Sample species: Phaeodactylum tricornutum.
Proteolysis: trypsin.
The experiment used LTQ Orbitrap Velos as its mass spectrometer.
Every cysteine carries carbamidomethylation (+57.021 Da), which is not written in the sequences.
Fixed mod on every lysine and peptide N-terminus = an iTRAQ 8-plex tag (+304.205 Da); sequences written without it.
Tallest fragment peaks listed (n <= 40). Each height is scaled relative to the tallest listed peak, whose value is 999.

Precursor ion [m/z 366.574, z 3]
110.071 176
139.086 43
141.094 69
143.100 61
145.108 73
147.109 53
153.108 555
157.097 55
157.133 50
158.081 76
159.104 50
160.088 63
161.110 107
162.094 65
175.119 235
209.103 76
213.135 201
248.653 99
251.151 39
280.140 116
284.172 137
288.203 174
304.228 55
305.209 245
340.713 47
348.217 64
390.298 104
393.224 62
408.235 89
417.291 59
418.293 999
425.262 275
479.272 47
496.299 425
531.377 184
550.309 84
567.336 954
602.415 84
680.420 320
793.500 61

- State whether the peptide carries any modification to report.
  No modifications to list.

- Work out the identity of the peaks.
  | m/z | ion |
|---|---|
| 175.119 | y_1 |
| 288.203 | y_2 |
| 425.262 | y_3 |
| 213.135 | y_3(2+) |
| 496.299 | y_4 |
| 248.653 | y_4(2+) |
| 567.336 | y_5 |
| 284.172 | y_5(2+) |
| 680.420 | y_6 |
| 340.713 | y_6(2+) |
| 418.293 | b_1 |
| 531.377 | b_2 |
| 602.415 | b_3 |
| 408.235 | y_3-NH3 |
| 479.272 | y_4-NH3 |
| 550.309 | y_5-NH3 |
| 390.298 | a_1 |
| 209.103 | internal AH |
| 251.151 | internal HL |
| 280.140 | internal AAH |
| 393.224 | internal IAAH |
| 110.071 | H immonium |

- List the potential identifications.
  IIAAHLR (0.99)

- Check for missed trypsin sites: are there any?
  Missed cleavages: none.

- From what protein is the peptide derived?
  DNA-directed RNA polymerase (PTTT1_LOCUS4205, A0A8J9SE84), residues 334 to 340.

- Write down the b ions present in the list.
  b1, b2 and b3.

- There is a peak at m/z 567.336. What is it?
  Peak m/z 567.336 -> y_5: the last 5 residues (AAHLR), charge 1+.